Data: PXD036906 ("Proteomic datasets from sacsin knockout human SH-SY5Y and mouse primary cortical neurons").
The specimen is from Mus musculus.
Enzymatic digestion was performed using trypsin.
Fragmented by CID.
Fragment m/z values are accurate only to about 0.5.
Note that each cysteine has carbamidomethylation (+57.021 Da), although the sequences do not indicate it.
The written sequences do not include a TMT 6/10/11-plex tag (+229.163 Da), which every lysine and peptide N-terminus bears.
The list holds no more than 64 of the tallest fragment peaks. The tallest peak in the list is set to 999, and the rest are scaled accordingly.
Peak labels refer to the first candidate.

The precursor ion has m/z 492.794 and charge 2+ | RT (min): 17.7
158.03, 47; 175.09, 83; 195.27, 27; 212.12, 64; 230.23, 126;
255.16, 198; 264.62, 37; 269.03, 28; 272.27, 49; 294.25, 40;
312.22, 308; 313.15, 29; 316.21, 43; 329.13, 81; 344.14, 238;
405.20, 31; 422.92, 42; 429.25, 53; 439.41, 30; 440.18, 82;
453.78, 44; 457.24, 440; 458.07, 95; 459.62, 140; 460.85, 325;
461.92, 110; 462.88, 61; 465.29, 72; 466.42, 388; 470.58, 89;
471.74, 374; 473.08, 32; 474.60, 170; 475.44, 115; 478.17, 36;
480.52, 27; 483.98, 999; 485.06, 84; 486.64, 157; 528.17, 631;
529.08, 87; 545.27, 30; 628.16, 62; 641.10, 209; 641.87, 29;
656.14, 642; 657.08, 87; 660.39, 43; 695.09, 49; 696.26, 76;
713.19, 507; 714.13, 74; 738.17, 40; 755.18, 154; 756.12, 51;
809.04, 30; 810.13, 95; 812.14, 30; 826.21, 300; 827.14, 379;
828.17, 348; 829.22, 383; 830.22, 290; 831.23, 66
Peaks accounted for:
* 175.09 = y(1)+ +R
* 329.13 = y(3)+ +GP
* 641.10 = y(6)+ +LAQ
* 344.14 = b(1)+ +N
* 656.14 = b(4)+ +LAQ
* 713.19 = b(5)+ +G
* 810.13 = b(6)+ +P
* 158.03 = y(1)-NH3+
* 255.16 = y(2)-NH3+
* 440.18 = b(2)-NH3+
* 696.26 = b(5)-NH3+
* 316.21 = a(1)+
* 429.25 = a(2)+
* 457.24 = y(4)+ or b(2)+
* 528.17 = y(5)+ or b(3)+
* 483.98 = p-H2O++
* 657.08 = b(4)+ isotope
* 714.13 = b(5)+ isotope
Suggested sequence: NLAQGPR
Confidence: 98%
Modified residues: only the fixed ones | Elemental formula: C39[13C]4H74N13[15N]O12 | Explained intensity: 45% | Bonds covered: 4 of 6 | Protein's organism: Mus musculus | Order not shown by the fragments: L2-Q4